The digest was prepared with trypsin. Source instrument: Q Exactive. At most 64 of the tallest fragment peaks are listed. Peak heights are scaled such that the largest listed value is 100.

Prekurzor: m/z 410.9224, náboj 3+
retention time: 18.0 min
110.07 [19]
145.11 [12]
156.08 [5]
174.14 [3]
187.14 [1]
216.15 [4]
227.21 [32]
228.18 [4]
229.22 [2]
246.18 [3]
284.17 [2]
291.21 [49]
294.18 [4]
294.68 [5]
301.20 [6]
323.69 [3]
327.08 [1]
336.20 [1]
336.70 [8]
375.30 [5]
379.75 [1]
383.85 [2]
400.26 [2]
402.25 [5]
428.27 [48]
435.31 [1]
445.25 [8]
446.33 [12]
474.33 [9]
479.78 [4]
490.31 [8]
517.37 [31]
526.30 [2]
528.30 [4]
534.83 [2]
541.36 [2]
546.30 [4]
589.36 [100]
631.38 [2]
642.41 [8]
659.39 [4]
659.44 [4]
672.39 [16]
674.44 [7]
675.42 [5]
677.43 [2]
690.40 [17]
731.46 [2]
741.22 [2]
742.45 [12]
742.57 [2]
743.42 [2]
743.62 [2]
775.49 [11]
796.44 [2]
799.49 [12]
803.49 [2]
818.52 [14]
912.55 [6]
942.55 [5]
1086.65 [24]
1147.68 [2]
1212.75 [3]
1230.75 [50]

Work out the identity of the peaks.
mz,ion
291.21,y1 +K(itraq4)
428.27,y2 +H
541.36,y3 +L
642.41,y4 +T
474.33,b2 +(itraq4)-GK(itraq4)
589.36,b3 +D
690.40,b4 +T
803.49,b5 +L
402.25,b5++
672.39,b4-H2O
336.70,b4-H2O++
174.14,a1
446.33,a2
775.49,a5
1230.75,precursor
110.07,immonium H
145.11,whole tag

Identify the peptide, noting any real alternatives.
* (itraq4)-GK(itraq4)DTLHK(itraq4) | 99%

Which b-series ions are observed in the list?
b2, b3, b4 and b5.

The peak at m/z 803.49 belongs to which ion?
The identity of the m/z 803.49 peak is b5: the first 5 residues (GKDTL), charge 1+.

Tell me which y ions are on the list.
y1, y2, y3 and y4.